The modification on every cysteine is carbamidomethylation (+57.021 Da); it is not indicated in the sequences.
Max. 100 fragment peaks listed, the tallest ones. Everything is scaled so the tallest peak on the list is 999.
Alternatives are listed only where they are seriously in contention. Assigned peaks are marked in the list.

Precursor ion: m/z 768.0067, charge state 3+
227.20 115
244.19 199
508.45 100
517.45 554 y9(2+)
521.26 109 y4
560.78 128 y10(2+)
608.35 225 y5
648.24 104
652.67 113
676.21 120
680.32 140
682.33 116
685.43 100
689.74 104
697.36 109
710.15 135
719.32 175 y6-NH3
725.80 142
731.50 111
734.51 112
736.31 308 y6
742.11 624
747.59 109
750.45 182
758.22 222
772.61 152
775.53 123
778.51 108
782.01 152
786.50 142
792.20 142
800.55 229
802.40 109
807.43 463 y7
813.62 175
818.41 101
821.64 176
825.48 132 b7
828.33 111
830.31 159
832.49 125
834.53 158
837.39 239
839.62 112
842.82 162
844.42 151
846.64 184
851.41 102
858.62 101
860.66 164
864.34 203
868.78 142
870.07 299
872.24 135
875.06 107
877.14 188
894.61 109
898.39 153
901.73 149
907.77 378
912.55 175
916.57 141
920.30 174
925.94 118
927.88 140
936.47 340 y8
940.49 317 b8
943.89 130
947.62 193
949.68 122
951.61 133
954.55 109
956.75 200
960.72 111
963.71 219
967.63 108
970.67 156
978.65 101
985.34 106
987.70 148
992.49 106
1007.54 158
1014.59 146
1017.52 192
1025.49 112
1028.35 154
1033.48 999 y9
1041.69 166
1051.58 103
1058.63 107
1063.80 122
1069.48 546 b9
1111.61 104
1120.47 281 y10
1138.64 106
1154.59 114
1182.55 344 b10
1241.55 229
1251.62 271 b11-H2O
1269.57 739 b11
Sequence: AYTGREFDELSPEAQSDACR (99%)
PTMs: only the fixed ones
Error: +0.6 ppm
Cleavages seen: 10 of 19
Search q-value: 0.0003
Stretches of unproven order: A1-F7, D17-R20

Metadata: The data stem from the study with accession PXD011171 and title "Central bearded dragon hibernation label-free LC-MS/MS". organism=Pogona vitticeps. The digesting enzyme was trypsin. The data come from Orbitrap Fusion Lumos. Fragment m/z values are accurate only to about 0.5.